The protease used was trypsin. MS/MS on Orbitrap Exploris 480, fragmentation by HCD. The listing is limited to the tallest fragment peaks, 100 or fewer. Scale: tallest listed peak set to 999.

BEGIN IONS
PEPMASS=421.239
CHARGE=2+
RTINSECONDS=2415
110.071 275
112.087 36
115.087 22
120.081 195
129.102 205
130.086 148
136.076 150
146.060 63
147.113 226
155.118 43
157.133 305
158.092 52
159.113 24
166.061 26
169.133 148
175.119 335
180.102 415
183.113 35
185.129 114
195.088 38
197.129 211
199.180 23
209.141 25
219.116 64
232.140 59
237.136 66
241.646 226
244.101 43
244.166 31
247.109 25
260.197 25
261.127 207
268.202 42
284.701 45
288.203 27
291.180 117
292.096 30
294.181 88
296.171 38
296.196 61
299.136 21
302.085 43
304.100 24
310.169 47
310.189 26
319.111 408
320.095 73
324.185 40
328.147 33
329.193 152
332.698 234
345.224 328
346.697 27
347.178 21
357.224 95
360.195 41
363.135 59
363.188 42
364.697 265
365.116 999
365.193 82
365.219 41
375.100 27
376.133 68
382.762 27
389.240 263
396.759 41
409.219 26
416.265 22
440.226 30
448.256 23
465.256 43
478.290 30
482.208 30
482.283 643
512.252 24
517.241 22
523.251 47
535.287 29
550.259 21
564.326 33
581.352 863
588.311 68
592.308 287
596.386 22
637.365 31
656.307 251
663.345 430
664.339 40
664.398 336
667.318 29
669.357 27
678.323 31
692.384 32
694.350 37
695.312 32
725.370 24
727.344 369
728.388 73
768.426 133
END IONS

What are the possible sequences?
1. IM[Oxidation]VHGLR, firm

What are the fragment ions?
y1 +R (175.119) | y2 +L (288.203) | y3 +G (345.224) | y4 +H (482.283) | y4²⁺ (241.646) | y5 +V (581.352) | y5²⁺ (291.180) | y6 +M[Oxidation] (728.388) | y6²⁺ (364.697) | b2 +IM[Oxidation] (261.127) | b3 +V (360.195) | y1-NH3 (158.092) | y4-NH3 (465.256) | y5-NH3 (564.326) | y6-CH4SO²⁺ (332.698) | b2-CH4SO (197.129) | b3-CH4SO (296.196) | p-CH4SO²⁺ (389.240) | immonium H (110.071) | immonium R-NH3 (112.087)

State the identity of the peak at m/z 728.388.
Peak at m/z 728.388, assigned y6: the last 6 residues (MVHGLR), charge 1+.

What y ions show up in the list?
y1, y2, y3, y4, y5 and y6.